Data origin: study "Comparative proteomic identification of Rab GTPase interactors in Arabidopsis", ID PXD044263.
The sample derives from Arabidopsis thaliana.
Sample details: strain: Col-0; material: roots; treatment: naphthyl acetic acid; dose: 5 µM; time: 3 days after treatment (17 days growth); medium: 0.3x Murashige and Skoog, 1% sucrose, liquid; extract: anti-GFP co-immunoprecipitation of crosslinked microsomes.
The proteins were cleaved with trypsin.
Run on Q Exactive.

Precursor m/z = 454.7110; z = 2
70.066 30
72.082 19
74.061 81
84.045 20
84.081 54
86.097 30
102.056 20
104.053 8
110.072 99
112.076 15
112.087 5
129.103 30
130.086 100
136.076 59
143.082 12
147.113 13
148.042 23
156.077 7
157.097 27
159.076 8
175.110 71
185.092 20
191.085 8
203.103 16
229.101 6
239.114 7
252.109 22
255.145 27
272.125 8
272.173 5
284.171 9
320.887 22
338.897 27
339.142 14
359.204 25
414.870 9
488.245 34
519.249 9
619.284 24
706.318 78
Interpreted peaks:
* 272.173 = y2 +PR
* 359.204 = y3 +S
* 488.245 = y4 +E
* 619.284 = y5 +M
* 706.318 = y6 +S
* 203.103 = b2 +TT
* 255.145 = y2-NH3
* 185.092 = b2-H2O
* 272.125 = b3-H2O
* 74.061 = a1
* 175.110 = a2
* 70.066 = imm. P
* 84.045 = imm. E-H2O
* 102.056 = imm. E
* 104.053 = imm. M
* 112.087 = imm. R-NH3
Assignment: TTSMESPR, probability 99%
Modifications: none
Formula: C35H61N11O15S
Calculated mass: 907.4069 Da
Mass error: +0.6 ppm
Share of listed intensity explained: 43%
Bond coverage: 5 of 7
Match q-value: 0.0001
Precursor neutral mass: 907.407 Da
Order not shown by the fragments: P7-R8